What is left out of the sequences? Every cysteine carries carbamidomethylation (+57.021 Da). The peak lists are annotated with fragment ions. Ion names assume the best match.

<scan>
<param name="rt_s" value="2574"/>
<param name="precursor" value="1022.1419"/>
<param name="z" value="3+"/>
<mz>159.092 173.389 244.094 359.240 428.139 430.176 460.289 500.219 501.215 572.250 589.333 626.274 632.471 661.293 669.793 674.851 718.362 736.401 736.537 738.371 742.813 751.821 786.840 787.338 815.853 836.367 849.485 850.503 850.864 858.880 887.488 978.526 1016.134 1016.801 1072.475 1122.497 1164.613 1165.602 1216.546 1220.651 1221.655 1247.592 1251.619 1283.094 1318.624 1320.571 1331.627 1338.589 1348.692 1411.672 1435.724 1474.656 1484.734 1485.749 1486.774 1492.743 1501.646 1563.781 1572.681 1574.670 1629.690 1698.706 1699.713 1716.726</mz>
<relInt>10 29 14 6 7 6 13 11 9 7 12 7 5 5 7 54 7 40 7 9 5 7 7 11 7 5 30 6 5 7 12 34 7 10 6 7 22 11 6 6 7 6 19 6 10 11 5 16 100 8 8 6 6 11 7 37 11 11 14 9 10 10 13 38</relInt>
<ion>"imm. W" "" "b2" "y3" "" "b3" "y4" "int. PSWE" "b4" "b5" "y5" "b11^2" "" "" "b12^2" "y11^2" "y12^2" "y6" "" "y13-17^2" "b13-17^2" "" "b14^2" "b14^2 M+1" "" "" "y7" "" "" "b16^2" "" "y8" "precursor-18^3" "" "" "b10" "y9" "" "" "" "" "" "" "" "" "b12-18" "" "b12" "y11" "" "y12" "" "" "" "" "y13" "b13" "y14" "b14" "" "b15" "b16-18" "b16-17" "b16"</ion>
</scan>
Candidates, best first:
1. DQWAAIQHGDESYAGSPSWEIFETAIR - 99%
Monoisotopic mass: 3063.3999 Da; Mass error: +1.3 ppm; Share of listed intensity explained: 72%; Bond coverage: 18 of 26; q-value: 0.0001; Precursor neutral mass: 3063.404 Da

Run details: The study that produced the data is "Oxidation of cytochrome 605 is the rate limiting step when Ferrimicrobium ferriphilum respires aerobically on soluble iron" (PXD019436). The sample was obtained from Ferrimicrobium acidiphilum DSM 19497. Sample details: run type: fraction series; strain: DSM 19497; material: cells; fraction: basic reverse phase fraction 11. The proteins were cleaved with trypsin. Mass spectrometer: Orbitrap Fusion. Fragmentation method: HCD.